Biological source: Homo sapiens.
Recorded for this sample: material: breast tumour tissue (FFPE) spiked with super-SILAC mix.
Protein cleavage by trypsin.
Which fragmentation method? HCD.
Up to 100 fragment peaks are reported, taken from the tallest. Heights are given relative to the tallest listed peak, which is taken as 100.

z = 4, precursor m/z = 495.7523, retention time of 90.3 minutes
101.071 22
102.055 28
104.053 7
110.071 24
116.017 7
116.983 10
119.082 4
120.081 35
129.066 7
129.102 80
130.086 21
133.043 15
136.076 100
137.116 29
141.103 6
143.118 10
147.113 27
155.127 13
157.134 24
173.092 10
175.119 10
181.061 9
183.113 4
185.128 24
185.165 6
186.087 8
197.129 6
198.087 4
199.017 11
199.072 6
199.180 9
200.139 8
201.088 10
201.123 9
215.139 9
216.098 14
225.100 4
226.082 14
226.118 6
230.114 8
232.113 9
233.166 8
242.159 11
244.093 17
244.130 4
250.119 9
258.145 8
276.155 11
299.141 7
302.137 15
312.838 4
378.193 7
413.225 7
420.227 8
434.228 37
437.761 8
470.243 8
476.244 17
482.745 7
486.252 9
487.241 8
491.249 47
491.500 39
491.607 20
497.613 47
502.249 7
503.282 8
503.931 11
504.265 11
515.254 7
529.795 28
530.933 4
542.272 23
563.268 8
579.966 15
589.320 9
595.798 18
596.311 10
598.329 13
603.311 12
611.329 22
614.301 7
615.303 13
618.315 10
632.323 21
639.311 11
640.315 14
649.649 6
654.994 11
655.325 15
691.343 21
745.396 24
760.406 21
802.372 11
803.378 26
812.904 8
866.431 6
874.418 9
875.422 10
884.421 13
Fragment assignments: 101.071 (a1), 102.055 (imm(E)), 129.102 (y1-H2O), 130.086 (y1-NH3), 133.043 (imm(C(cam))), 136.076 (imm(Y)), 147.113 (y1), 225.100 (b2-H2O), 226.082 (b2-NH3), 258.145 (y2-H2O), 276.155 (y2), 486.252 (y4-NH3), 491.249 (precursor-H2O++++), 491.500 (precursor-NH3++++), 503.282 (y4), 503.931 (y12+++), 504.265 (y12+++ M+1), 529.795 (y9++), 530.933 (b13+++), 542.272 (y13+++), 579.966 (y14+++), 611.329 (y10++), 615.303 (y5-NH3), 632.323 (y5), 691.343 (y11++), 812.904 (y13++)
Proposed peptide: QNLDKC[Carbamidomethyl]YGQIKELNEK
Probability: 99%
Calculated mass: 1978.9782 Da; Intensity explained: 41%; Cleavages seen: 11 of 15; From protein: Desmoplakin (DSP, P15924); Location: 1095-1110; Organism: Homo sapiens; Precursor neutral mass: 1978.980 Da